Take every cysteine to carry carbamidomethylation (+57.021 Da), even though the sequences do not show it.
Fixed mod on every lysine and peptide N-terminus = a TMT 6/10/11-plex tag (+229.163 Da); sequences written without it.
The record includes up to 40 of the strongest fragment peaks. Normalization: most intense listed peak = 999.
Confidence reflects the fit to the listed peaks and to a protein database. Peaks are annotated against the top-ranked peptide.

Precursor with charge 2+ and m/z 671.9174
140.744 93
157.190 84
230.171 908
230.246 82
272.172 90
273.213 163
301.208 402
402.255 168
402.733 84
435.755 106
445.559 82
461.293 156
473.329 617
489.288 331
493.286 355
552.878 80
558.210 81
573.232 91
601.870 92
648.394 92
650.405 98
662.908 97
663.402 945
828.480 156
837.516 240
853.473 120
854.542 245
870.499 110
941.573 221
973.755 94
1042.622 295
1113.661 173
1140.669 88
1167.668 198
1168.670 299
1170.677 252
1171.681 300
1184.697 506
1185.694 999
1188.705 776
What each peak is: 230.171 = intact tag, 273.213 = a1, 301.208 = b1, 402.255 = b2, 435.755 = b6++, 461.293 = a3, 473.329 = y2, 489.288 = b3, 662.908 = prec-H2O++, 663.402 = prec-NH3++, 837.516 = y5-NH3, 853.473 = b6-NH3, 854.542 = y5, 870.499 = b6, 941.573 = y6, 1042.622 = y7
Proposed sequence: ATSPQRPK (almost certain)
Precursor mass error: +5.1 ppm; Cleavages seen: 4 of 7; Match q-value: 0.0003; Residues whose order the peaks leave open: P4-R6, P7-K8

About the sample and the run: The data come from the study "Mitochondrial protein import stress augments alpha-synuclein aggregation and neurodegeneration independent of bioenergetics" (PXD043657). Organism: Mus musculus. The sample: material: spinal cord, Triton X-100 insoluble fraction; extract: 0.5% Triton X-100 insoluble fraction. The peptides result from digestion with trypsin. Acquired on Orbitrap Fusion Lumos.